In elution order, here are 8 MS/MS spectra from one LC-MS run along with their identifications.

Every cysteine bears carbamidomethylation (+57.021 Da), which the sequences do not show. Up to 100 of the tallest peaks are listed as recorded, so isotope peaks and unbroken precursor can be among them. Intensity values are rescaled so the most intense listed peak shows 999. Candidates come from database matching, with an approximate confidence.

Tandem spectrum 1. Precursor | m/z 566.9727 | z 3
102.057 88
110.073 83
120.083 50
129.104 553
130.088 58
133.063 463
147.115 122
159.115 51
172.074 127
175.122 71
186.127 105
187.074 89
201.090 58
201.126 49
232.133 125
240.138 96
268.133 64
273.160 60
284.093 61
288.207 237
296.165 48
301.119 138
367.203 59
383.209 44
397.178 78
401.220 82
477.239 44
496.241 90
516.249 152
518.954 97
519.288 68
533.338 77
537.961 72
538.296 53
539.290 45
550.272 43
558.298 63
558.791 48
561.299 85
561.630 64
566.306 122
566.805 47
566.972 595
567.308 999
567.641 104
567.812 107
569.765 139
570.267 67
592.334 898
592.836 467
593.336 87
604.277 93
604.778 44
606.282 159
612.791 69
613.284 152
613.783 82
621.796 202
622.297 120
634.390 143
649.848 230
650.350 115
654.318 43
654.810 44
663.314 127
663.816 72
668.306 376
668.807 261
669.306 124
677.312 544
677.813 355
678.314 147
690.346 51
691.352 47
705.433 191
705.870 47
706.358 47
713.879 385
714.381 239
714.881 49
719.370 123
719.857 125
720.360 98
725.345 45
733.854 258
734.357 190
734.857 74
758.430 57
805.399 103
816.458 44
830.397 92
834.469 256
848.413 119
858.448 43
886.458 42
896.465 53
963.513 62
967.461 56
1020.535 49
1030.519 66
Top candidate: SGKQDPVIGRDEEIR
Chance of being right: 99%
Modified residues: none | Elemental formula: C70H119N23O26 | Mass error: +15.6 ppm | Share of listed intensity explained: 38% | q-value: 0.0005
Fragment matches: 102.057 Imm-E; 175.122 y1+; 273.160 b3+; 288.207 y2+; 383.209 b4-H2O+; 401.220 b4+; 516.249 b5+; 518.954 y13+++; 519.288 y13+++ iso1; 537.961 y14+++; 538.296 y14+++ iso1; 561.299 parent-NH3+++; 561.630 parent-NH3+++ iso1; 566.972 parent+++; 567.308 parent+++ iso1; 567.641 parent+++ iso2; 592.334 y10++; 592.836 y10++ iso1; 593.336 y10++ iso2; 649.848 y11++; 650.350 y11++ iso1; 706.358 b13++; 713.879 y12++; 714.381 y12++ iso1; 714.881 y12++ iso2
Further peaks fit a co-eluting peptide: EGVEIENESK (2+, m/z 567.27): 147.115 y1+; 187.074 b2+; 477.239 y4+; 606.282 y5+; 719.370 y6+; 848.413 y7+

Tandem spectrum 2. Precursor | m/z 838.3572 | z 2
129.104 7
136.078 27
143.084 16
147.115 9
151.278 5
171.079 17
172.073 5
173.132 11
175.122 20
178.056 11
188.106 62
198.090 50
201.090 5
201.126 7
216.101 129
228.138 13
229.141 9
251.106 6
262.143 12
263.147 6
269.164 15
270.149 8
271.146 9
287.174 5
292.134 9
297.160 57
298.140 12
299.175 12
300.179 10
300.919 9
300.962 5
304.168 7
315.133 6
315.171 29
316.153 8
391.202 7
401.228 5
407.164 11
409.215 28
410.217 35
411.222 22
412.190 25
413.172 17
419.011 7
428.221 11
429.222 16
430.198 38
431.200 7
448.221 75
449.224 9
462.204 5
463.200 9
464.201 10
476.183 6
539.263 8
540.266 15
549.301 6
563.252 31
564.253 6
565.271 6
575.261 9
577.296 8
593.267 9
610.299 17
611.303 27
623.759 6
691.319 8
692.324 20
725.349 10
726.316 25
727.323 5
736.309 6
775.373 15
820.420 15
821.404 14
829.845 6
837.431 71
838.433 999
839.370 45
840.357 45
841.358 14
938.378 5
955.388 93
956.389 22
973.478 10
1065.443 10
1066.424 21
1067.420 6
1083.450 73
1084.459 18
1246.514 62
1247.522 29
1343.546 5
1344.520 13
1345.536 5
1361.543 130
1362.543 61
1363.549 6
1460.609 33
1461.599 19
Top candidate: NTVDYQDNYDGSER
Chance of being right: 99%
Modified residues: none | Elemental formula: C68H98N20O30 | Mass error: +14.4 ppm | Share of listed intensity explained: 45% | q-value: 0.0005 | Protein: DNA gyrase subunit A (gyrA, A0A2R8A4Q2)
Fragment matches: 136.078 Imm-Y; 173.132 internal TV-CO; 175.122 y1+; 188.106 a2+; 198.090 b2-H2O+; 201.126 internal TV; 216.101 b2+; 287.174 a3+; 292.134 internal YQ; 297.160 b3-H2O+; 298.140 b3-NH3+; 304.168 y2+; 315.171 b3+; 316.153 internal TVD; 391.202 y3+; 407.164 internal DYQ; 412.190 b4-H2O+; 413.172 b4-NH3+; 430.198 b4+; 431.200 b4+ iso1; 448.221 y4+; 449.224 y4+ iso1; 563.252 y5+; 564.253 y5+ iso1; 565.271 a5+; 593.267 b5+; 623.759 y10++; 726.316 y6+; 727.323 y6+ iso1; 829.845 parent-NH3++; 840.357 y7+; 841.358 y7+ iso1; 955.388 y8+; 956.389 y8+ iso1; 1065.443 y9-H2O+; 1066.424 y9-NH3+; 1067.420 y9-NH3+ iso1; 1083.450 y9+; 1084.459 y9+ iso1; 1246.514 y10+; 1247.522 y10+ iso1; 1344.520 y11-NH3+; 1361.543 y11+; 1362.543 y11+ iso1; 1363.549 y11+ iso2; 1460.609 y12+

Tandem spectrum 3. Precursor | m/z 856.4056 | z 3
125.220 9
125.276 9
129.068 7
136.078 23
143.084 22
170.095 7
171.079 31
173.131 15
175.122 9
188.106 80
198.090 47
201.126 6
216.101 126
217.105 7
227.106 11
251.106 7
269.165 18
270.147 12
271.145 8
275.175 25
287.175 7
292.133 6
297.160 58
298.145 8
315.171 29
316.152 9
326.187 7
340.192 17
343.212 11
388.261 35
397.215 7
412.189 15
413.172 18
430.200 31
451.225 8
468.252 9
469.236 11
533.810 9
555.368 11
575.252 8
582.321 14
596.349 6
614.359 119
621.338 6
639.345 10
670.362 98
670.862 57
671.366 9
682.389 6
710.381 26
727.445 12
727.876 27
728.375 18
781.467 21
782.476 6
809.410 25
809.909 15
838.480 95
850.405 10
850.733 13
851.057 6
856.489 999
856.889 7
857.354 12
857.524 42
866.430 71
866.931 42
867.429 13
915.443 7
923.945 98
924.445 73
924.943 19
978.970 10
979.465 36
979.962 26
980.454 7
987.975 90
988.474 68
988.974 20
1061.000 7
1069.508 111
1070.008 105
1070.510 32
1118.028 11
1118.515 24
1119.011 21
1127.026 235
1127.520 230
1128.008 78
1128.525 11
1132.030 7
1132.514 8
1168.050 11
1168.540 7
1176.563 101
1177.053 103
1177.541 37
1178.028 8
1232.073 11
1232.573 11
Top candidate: NTVDYQDNYDGSEREPEVLPAR
Chance of being right: 99%
Modified residues: none | Elemental formula: C108H163N31O42 | Mass error: +14.7 ppm | Share of listed intensity explained: 55% | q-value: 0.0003 | Protein: DNA gyrase subunit A (gyrA, A0A2R8A4Q2)
Fragment matches: 136.078 Imm-Y; 173.131 internal TV-CO; 175.122 y1+; 188.106 a2+; 198.090 b2-H2O+; 201.126 internal TV; 216.101 b2+; 217.105 b2+ iso1; 227.106 internal EP; 287.175 a3+; 292.133 internal YQ; 297.160 b3-H2O+; 298.145 b3-NH3+; 315.171 b3+; 316.152 internal TVD; 326.187 y3-NH3+; 343.212 y3+; 412.189 b4-H2O+; 413.172 b4-NH3+; 430.200 b4+; 533.810 y9++; 555.368 y5+; 575.252 b5-H2O+; 670.362 y12++; 670.862 y12++ iso1; 671.366 y12++ iso2; 727.876 y13++; 728.375 y13++ iso1; 781.467 y7+; 782.476 y7+ iso1; 809.410 y14++; 809.909 y14++ iso1; 850.405 parent-H2O+++; 850.733 parent-H2O+++ iso1; 866.430 y15++; 866.931 y15++ iso1; 867.429 y15++ iso2; 923.945 y16++; 924.445 y16++ iso1; 924.943 y16++ iso2; 978.970 y17-H2O++; 979.465 y17-NH3++; 979.962 y17-NH3++ iso1; 987.975 y17++; 988.474 y17++ iso1; 988.974 y17++ iso2; 1061.000 y18-NH3++; 1069.508 y18++; 1070.008 y18++ iso1; 1070.510 y18++ iso2; 1118.515 y19-NH3++; 1119.011 y19-NH3++ iso1; 1127.026 y19++; 1127.520 y19++ iso1; 1168.050 y20-NH3++; 1176.563 y20++

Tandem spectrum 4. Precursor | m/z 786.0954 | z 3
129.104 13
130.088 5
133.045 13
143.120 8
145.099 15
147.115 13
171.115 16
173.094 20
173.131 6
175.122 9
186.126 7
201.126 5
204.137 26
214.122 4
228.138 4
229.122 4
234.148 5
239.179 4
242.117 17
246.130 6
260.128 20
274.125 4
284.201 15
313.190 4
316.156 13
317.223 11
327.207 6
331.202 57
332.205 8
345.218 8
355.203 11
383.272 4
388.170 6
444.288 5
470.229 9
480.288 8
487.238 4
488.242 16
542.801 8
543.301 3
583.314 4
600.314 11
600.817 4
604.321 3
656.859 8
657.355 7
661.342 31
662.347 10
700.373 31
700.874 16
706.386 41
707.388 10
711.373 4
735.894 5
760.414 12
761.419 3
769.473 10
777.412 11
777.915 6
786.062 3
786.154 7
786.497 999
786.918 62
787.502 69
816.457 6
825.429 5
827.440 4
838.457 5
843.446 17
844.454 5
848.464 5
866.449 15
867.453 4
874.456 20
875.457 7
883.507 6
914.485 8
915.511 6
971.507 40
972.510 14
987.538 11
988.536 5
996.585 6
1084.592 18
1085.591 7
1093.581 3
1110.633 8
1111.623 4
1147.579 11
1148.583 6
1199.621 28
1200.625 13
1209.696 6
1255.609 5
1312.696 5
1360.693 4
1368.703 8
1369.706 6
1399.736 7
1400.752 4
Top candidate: VAIVEKENIGGVCLNVGCIPSK
Chance of being right: 99%
Modified residues: only the fixed ones | Elemental formula: C101H174N28O32S2 | Mass error: +15.0 ppm | Share of listed intensity explained: 16% | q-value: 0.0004 | Protein: Dihydrolipoyl dehydrogenase (lpdA, A0A7Z8G4T7)
Fragment matches: 129.104 y1-H2O+; 130.088 y1-NH3+; 133.045 Imm-C(cam); 143.120 a2+; 147.115 y1+; 171.115 b2+; 214.122 internal GGV; 228.138 internal IGG; 234.148 y2+; 284.201 b3+; 313.190 y3-H2O+; 327.207 internal LNV; 331.202 y3+; 332.205 y3+ iso1; 383.272 b4+; 388.170 internal CLN; 444.288 y4+; 487.238 internal VCLN; 604.321 y5+; 661.342 y6+; 662.347 y6+ iso1; 760.414 y7+; 761.419 y7+ iso1; 848.464 b16++; 874.456 y8+; 875.457 y8+ iso1; 883.507 b8+; 987.538 y9+; 988.536 y9+ iso1; 996.585 b9+; 1093.581 y20++; 1110.633 b11+; 1147.579 y10+; 1148.583 y10+ iso1; 1209.696 b12+; 1360.693 y13+

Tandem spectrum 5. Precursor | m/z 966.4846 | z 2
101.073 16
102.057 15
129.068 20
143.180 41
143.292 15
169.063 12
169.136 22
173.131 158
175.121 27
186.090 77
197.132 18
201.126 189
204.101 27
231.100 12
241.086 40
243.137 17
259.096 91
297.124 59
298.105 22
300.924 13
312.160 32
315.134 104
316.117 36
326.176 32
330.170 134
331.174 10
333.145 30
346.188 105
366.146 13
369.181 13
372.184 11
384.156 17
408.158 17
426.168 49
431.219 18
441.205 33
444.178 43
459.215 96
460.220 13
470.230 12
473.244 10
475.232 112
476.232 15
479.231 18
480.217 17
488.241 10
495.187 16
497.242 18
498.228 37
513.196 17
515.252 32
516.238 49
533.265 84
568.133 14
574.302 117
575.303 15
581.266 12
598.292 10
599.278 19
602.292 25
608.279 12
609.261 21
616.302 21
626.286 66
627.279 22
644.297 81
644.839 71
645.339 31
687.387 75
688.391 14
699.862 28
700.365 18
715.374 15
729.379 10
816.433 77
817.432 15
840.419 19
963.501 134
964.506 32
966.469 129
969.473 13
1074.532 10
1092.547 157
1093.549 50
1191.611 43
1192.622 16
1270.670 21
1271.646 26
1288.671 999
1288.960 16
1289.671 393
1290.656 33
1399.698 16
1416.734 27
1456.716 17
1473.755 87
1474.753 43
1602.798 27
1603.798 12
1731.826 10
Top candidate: TLDEGQPVEFEIVEGNR
Chance of being right: 99%
Modified residues: none | Elemental formula: C83H130N22O31 | Mass error: +14.2 ppm | Share of listed intensity explained: 73% | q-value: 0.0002 | Protein: Cold-shock protein (RAK27_15985, A0AAW9K8N3)
Fragment matches: 101.073 Imm-Q; 102.057 Imm-E; 175.121 y1+; 186.090 internal GQ; 197.132 b2-H2O+; 243.137 internal EI; 297.124 internal EGQ-H2O; 312.160 b3-H2O+; 315.134 internal EGQ; 326.176 internal PVE; 330.170 b3+; 331.174 b3+ iso1; 346.188 y3+; 431.219 a4+; 441.205 b4-H2O+; 459.215 b4+; 460.220 b4+ iso1; 473.244 internal PVEF; 475.232 y4+; 476.232 y4+ iso1; 488.241 a5+; 498.228 b5-H2O+; 516.238 b5+; 574.302 y5+; 575.303 y5+ iso1; 602.292 internal PVEFE; 616.302 a6+; 626.286 b6-H2O+; 644.297 b6+; 644.839 y11++; 645.339 y11++ iso1; 687.387 y6+; 688.391 y6+ iso1; 699.862 y12-H2O++; 700.365 y12-H2O++ iso1; 715.374 internal PVEFEI; 816.433 y7+; 817.432 y7+ iso1; 840.419 b8+; 963.501 y8+; 964.506 y8+ iso1; 969.473 b9+; 1074.532 y9-H2O+; 1092.547 y9+; 1093.549 y9+ iso1; 1191.611 y10+; 1192.622 y10+ iso1; 1270.670 y11-H2O+; 1271.646 y11-NH3+; 1288.671 y11+; 1289.671 y11+ iso1; 1399.698 y12-NH3+; 1416.734 y12+; 1456.716 y13-NH3+; 1473.755 y13+; 1474.753 y13+ iso1; 1602.798 y14+; 1603.798 y14+ iso1

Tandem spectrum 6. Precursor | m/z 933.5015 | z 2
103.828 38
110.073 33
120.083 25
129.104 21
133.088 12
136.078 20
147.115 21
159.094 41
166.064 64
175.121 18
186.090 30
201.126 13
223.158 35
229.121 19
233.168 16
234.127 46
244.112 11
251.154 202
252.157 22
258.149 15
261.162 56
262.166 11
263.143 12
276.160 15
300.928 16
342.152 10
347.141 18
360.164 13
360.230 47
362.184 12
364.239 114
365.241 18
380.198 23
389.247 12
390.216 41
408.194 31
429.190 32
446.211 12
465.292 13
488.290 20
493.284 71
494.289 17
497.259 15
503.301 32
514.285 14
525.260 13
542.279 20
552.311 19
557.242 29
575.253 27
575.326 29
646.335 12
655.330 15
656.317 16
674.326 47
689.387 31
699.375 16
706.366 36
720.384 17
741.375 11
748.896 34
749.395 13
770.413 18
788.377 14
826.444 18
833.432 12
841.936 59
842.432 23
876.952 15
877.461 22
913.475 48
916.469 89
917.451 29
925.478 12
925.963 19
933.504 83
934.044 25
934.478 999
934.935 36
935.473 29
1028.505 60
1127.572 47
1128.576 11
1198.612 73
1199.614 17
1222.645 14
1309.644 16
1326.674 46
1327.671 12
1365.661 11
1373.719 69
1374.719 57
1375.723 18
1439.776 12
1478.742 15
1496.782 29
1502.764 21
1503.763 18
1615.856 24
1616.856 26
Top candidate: IHLEPYETIAFYIEK
Chance of being right: 99%
Modified residues: none | Elemental formula: C90H132N18O25 | Mass error: +14.6 ppm | Share of listed intensity explained: 28% | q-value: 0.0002 | Protein: Alpha,alpha-phosphotrehalase (treC, A0A7Z8D0K5)
Fragment matches: 110.073 Imm-H; 120.083 Imm-F; 129.104 y1-H2O+; 136.078 Imm-Y; 147.115 y1+; 223.158 a2+; 251.154 b2+; 252.157 b2+ iso1; 258.149 y2-H2O+; 276.160 y2+; 364.239 b3+; 365.241 b3+ iso1; 380.198 internal HLE; 389.247 y3+; 465.292 a4+; 493.284 b4+; 494.289 b4+ iso1; 552.311 y4+; 699.375 y5+; 770.413 y6+; 876.952 y14++; 877.461 y14++ iso1; 933.504 parent++; 1373.719 y11+; 1374.719 y11+ iso1; 1375.723 y11+ iso2; 1502.764 y12+; 1503.763 y12+ iso1; 1615.856 y13+; 1616.856 y13+ iso1

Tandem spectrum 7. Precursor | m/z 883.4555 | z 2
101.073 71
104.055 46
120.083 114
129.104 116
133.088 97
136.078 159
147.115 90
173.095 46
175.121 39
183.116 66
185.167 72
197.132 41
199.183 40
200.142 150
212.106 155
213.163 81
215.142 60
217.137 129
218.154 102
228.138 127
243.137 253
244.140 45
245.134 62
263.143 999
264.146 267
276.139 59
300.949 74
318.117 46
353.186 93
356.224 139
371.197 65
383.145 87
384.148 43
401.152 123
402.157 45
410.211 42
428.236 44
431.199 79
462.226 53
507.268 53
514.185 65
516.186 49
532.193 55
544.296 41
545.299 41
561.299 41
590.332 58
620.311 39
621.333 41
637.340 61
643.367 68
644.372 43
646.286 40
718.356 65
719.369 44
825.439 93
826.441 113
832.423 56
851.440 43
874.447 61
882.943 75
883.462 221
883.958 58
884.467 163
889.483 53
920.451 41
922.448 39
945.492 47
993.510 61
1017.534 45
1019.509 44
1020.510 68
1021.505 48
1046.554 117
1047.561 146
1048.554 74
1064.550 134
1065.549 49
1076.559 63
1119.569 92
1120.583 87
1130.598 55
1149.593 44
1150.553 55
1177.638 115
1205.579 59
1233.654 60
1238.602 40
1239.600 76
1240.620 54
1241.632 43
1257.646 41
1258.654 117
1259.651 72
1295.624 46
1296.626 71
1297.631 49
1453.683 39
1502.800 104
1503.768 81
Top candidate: TAMGEVLADIQNGTFAK
Chance of being right: 90%
Modified residues: none | Elemental formula: C76H124N20O26S | Mass error: +14.0 ppm | Share of listed intensity explained: 19% | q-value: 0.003 | Protein: Ketol-acid reductoisomerase (NADP(+)) (ilvC, A0AAW8RAG4)
Fragment matches: 101.073 Imm-Q; 104.055 Imm-M; 120.083 Imm-F; 129.104 y1-H2O+; 147.115 y1+; 173.095 b2+; 200.142 y2-H2O+; 218.154 y2+; 276.139 a3+; 620.311 y6-NH3+; 637.340 y6+; 874.447 parent-H2O++; 883.462 parent++; 883.958 parent++ iso1; 993.510 y9+; 1064.550 y10+; 1065.549 y10+ iso1; 1177.638 y11+

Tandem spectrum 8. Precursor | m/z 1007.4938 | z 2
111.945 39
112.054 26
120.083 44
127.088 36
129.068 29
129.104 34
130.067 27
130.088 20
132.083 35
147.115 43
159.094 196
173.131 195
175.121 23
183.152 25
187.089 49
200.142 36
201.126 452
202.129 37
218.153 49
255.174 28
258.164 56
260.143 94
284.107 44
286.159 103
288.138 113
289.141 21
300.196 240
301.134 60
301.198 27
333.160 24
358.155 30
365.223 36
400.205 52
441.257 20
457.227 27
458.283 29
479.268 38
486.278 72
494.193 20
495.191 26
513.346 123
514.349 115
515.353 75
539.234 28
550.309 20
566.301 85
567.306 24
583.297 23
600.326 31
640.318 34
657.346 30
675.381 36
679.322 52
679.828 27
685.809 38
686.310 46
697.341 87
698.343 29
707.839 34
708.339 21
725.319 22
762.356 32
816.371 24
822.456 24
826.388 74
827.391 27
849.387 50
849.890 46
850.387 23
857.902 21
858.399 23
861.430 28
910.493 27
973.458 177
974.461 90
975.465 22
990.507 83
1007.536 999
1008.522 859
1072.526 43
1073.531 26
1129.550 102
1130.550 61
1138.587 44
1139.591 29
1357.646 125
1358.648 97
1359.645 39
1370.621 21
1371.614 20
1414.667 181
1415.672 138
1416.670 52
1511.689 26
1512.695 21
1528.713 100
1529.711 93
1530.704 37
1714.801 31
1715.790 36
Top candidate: TVVWNGPMGVFEMSNFAK
Chance of being right: 99%
Modified residues: none | Elemental formula: C92H136N22O25S2 | Mass error: +12.0 ppm | Share of listed intensity explained: 55% | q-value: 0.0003 | Protein: Phosphoglycerate kinase (pgk, A0A5F0N648)
Fragment matches: 120.083 Imm-F; 129.104 y1-H2O+; 130.088 y1-NH3+; 147.115 y1+; 159.094 Imm-W; 173.131 a2+; 200.142 y2-H2O+; 201.126 b2+; 202.129 b2+ iso1; 218.153 y2+; 258.164 internal VW-CO; 286.159 internal VW; 300.196 b3+; 301.134 internal WN; 301.198 b3+ iso1; 333.160 internal NFA; 358.155 internal WNG; 365.223 y3+; 400.205 internal VWN; 457.227 internal VWNG; 458.283 a4+; 479.268 y4+; 486.278 b4+; 566.301 y5+; 567.306 y5+ iso1; 583.297 b5-NH3+; 600.326 b5+; 640.318 b6-NH3+; 657.346 b6+; 679.322 y12++; 679.828 y12++ iso1; 697.341 y6+; 698.343 y6+ iso1; 707.839 y13++; 708.339 y13++ iso1; 826.388 y7+; 827.391 y7+ iso1; 849.387 y15-NH3++; 849.890 y15-NH3++ iso1; 850.387 y15-NH3++ iso2; 857.902 y15++; 858.399 y15++ iso1; 973.458 y8+; 974.461 y8+ iso1; 975.465 y8+ iso2; 1072.526 y9+; 1073.531 y9+ iso1; 1129.550 y10+; 1130.550 y10+ iso1; 1357.646 y12+; 1358.648 y12+ iso1; 1359.645 y12+ iso2; 1414.667 y13+; 1415.672 y13+ iso1; 1416.670 y13+ iso2; 1511.689 y14-NH3+; 1512.695 y14-NH3+ iso1; 1528.713 y14+; 1529.711 y14+ iso1; 1530.704 y14+ iso2; 1714.801 y15+; 1715.790 y15+ iso1

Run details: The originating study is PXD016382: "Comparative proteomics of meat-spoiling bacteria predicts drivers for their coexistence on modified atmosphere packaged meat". Recorded for this sample: material: bacterial cells; medium: meat simulation medium; time: exponential growth phase. The sample was digested using trypsin. Tandem mass spectra were obtained on Q Exactive HF-X by means of HCD fragmentation.